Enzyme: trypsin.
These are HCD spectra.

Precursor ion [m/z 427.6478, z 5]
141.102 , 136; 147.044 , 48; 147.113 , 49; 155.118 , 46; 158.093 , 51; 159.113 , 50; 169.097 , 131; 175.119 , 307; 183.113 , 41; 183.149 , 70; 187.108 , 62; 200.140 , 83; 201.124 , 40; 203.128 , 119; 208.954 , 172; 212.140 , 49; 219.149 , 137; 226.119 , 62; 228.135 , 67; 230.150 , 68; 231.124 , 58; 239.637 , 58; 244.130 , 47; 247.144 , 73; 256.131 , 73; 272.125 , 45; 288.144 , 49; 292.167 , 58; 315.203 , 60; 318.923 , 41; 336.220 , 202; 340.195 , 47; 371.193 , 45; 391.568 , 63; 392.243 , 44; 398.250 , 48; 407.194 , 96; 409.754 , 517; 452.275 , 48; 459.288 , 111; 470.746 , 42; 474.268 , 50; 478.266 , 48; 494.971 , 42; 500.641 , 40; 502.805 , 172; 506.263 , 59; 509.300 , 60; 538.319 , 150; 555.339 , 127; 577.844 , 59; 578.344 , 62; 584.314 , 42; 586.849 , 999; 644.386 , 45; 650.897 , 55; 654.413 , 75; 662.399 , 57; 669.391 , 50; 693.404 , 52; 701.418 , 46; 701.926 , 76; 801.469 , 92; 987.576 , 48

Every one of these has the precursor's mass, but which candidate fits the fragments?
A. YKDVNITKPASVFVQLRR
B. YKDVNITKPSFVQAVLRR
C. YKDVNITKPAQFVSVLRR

Answer A: YKDVNITKPASVFVQLRR. The b and y ions that match come to 13 for A, 9 for B and 10 for C.

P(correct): 99%
Fragment annotation: 141.102 (int(PA-CO)) | 158.093 (y1-NH3) | 159.113 (int(SV-CO)) | 169.097 (int(PA)) | 175.119 (y1) | 187.108 (int(SV)) | 200.140 (int(NI-CO)) | 212.140 (int(TK-H2O)) | 219.149 (int(VF-CO)) | 228.135 (int(NI)) | 230.150 (int(TK)) | 244.130 (int(KD)) | 247.144 (int(VF)) | 256.131 (int(PAS)) | 292.167 (b2) | 336.220 (y5++) | 391.568 (y10+++) | 398.250 (int(QLR)) | 407.194 (b3) | 409.754 (y6++) | 459.288 (y7++) | 478.266 (a4) | 502.805 (y8++) | 506.263 (b4) | 538.319 (y9++) | 555.339 (y4-NH3) | 577.844 (y10-H2O++) | 578.344 (y10-H2O++ isotope) | 586.849 (y10++) | 650.897 (y11++) | 701.418 (y12++) | 701.926 (y12++ isotope) | 801.469 (y6-NH3) | 987.576 (y8-NH3)